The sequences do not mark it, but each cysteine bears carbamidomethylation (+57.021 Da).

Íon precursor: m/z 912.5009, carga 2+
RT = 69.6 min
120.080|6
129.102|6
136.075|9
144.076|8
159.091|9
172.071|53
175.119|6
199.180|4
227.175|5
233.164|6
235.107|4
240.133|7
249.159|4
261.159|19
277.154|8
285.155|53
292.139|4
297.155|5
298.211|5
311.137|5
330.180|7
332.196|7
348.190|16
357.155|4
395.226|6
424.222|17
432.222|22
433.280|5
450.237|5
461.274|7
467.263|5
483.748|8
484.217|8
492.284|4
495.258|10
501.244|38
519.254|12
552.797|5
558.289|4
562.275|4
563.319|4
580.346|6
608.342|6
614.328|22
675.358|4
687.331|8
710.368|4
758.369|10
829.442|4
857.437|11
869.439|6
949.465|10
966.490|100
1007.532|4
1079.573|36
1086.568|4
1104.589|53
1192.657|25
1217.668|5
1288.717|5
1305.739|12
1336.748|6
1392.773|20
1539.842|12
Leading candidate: (+43.01)-QIFSLIIPGHINCIR (prob. 0.99)
Modified residues: carbamylation on the N-terminus
Molecular formula: C82H134N24O21S
Intensity explained: 67%
Bonds covered: 11 of 14
From protein: DNA-directed RNA polymerase II subunit RPB1 (POLR2A, P24928)
Protein positions: 590-604
Species: Homo sapiens
Measured neutral mass: 1822.987 Da
What each peak is:
mz,ion
120.080,F immonium
144.076,a1
172.071,b1
175.119,y1
199.180,LI-CO internal
227.175,LI internal
233.164,IF-CO internal
235.107,FS internal
261.159,IF internal
285.155,b2
292.139,PGH internal
330.180,IFS-H2O internal
348.190,IFS internal
432.222,b3
461.274,IFSL internal
483.748,y8²⁺
501.244,b4-H2O
519.254,b4
562.275,y4
614.328,b5-H2O
675.358,y5
869.439,y7
949.465,y8-NH3
966.490,y8
1079.573,y9
1192.657,y10
1288.717,y11-NH3
1305.739,y11
1392.773,y12
1539.842,y13

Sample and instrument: This one is from Homo sapiens. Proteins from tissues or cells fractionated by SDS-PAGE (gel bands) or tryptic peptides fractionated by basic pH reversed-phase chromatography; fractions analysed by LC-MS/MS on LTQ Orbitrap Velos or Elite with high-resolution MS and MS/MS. Sample conditions: clinical group: histologically normal; time: fetal; material: testis; extract: basic reversed-phase peptide fractionation; method: basic reversed-phase fractionation, LTQ Orbitrap Elite; fraction: 04. Digestion enzyme: trypsin. Fragmentation | HCD.